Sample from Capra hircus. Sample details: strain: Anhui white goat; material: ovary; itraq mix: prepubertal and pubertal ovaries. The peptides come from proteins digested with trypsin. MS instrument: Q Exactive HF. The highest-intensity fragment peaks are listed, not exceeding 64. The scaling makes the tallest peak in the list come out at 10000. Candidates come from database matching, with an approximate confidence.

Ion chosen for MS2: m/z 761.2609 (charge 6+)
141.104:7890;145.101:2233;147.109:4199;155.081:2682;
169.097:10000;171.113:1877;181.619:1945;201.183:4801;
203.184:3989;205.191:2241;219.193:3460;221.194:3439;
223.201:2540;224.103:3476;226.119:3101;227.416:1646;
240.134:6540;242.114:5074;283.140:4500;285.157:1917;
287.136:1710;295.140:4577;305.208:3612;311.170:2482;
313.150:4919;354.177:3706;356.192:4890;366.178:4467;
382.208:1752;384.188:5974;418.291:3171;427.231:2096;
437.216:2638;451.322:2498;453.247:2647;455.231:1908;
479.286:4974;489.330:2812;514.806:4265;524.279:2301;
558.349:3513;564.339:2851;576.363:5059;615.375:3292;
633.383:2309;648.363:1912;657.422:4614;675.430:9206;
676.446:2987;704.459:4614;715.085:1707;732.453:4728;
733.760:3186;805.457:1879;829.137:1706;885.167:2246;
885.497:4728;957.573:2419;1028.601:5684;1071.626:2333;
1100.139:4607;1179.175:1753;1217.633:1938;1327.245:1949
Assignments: y1 +K(+304.21) (451.322), y11^2 (1100.139), y11^3 (733.760), y13^2 +SA (1179.175), y14^3 +G (805.457), y15^3 +A (829.137), y17^2 +PA (1327.245), y17^3 (885.167), b1 +(+304.21)-L (418.291), b2 +A (489.330), b3 +S (576.363), b4 +V (675.430), b8 (957.573), b9 +A (1028.601), b3-H2O (558.349), b4-H2O (657.422), internal PGS-H2O (224.103), internal PAG (226.119), internal AAP (240.134), internal PGS (242.114), internal PAGG (283.140), internal GGAV (285.157), internal GSAA (287.136), internal AAPA (311.170), internal APGS (313.150), internal PAGGA (354.177), internal PGSAA (384.188), internal PAGGAV (453.247), y17^3 isotope (885.497)
Top hit: (+304.21)-LASVPAGGAVAVSAAPGSAAPAAGSAPAAAEEK(+304.21)K(+304.21)EE(+57.02)K(+304.21)
Confidence in the match: very low, 10%
Could also be: (+304.21)-LASVPAGGAVAVSAAPGSAAPAAGSAPAAAE(+57.02)EK(+304.21)K(+304.21)EEK(+304.21) - very low, 10%; (+304.21)-LASVPAGGAVAVSAAPGSAAPAAGSAPAAAEE(+57.02)K(+304.21)K(+304.21)EEK(+304.21) - very low, 10%; (+304.21)-LASVPAGGAVAVSAAPGSAAPAAGSAPAAAEEK(+304.21)K(+304.21)E(+57.02)EK(+304.21) - very low, 10%; another sequence or form - low, 60%
These differ only in where the modification sits.
Precursor neutral mass: 4561.522 Da